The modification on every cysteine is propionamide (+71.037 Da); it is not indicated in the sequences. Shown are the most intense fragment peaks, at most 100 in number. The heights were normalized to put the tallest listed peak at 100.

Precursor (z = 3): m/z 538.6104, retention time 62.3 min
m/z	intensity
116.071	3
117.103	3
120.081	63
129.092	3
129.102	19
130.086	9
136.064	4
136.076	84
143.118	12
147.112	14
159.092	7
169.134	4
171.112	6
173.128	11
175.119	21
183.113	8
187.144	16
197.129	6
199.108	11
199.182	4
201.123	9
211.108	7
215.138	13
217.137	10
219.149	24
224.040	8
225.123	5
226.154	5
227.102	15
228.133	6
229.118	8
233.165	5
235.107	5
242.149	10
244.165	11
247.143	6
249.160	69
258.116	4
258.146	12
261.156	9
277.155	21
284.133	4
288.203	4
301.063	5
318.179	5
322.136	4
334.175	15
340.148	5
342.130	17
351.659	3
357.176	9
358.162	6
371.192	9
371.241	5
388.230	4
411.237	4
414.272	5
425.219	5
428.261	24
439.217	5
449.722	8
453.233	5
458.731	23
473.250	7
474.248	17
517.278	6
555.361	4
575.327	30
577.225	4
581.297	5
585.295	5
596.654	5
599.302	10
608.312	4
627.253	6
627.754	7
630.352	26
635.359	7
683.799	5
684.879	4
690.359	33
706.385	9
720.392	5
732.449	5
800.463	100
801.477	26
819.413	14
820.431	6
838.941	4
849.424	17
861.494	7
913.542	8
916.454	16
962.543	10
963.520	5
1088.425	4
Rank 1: LQEVEVPEDFGPVR
Confidence: 0.99
Formula: C72H112N18O24; Calculated monoisotopic mass: 1612.8097 Da; Bonds covered: 9 of 13; Protein: EMAP like 2 (EML2, A0A3Q1LJU5); Location: 463-476; Precursor neutral mass: 1612.809 Da; Residues whose order the peaks leave open: L1-Q2, V4-E5, P7-E8, P12-V13
Assigned peaks: {"y1": 175.119, "y3": 371.241, "y4": 428.261, "y5": 575.327, "y6": 690.359, "y8": 916.454, "y8++": 458.731, "b2": 242.149, "b3": 371.192, "b5": 599.302, "y4-NH3": 411.237, "y8-H2O++": 449.722, "b2-NH3": 225.123, "b4-NH3": 453.233, "b5-H2O": 581.297, "internal EVE-H2O": 340.148, "internal PED": 342.130, "internal QEV": 357.176, "internal EVE": 358.162, "imm F": 120.081}

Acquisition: Organism(s): Bos taurus. Recorded for this sample: strain: German Holstein; material: kidney cortex and medulla; medium: total mixed ration, 15% crude protein. Protease used: trypsin. MS instrument: Q Exactive HF.